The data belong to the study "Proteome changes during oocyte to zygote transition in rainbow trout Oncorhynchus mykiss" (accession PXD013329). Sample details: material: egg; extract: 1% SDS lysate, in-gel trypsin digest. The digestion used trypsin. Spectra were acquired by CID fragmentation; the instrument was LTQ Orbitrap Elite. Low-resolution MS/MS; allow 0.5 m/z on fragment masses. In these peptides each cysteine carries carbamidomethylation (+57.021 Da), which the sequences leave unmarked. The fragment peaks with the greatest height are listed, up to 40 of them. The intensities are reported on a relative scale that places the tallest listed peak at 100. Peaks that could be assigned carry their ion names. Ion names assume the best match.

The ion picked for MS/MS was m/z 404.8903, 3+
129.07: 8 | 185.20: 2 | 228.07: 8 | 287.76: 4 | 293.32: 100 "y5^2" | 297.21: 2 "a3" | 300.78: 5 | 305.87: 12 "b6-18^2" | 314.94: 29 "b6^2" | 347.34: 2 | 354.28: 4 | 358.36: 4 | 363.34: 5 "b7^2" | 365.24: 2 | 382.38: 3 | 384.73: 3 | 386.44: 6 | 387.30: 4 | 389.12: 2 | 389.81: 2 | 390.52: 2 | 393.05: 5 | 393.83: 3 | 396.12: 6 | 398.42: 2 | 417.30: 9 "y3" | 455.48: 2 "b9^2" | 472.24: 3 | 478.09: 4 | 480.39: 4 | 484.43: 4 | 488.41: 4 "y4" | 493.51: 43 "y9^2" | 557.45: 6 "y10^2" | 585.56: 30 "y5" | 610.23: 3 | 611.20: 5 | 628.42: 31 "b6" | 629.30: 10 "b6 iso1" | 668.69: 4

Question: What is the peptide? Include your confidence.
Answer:
1. VKPSSEPAIER (0.99)